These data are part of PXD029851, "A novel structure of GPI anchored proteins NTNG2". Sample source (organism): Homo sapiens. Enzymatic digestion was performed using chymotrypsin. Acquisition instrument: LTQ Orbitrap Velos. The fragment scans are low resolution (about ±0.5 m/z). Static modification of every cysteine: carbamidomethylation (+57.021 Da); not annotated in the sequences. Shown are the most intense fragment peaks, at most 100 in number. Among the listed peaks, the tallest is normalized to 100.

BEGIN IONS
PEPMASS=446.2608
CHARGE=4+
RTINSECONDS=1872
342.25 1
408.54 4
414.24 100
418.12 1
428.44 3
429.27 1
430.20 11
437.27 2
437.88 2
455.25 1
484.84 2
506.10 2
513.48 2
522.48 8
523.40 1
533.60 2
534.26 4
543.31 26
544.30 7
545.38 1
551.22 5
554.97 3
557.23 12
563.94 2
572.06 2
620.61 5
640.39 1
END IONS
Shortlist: {"RGTLDPVEKALRDAKL": "secure"}
Mods: none; Cleavages seen: 3 of 15; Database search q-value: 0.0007; Protein: Heat shock cognate 71 kDa protein (HSPA8, P11142); Organism: Homo sapiens; Measured neutral mass: 1781.014 Da; Residues whose order the peaks leave open: R1-D5, P6-V7, E8-A10, L11-L16
Fragment assignments: 414.24 is y11+++; 522.48 is y9++; 534.26 is b10++; 543.31 is b5; 544.30 is b5 isotope; 620.61 is y11++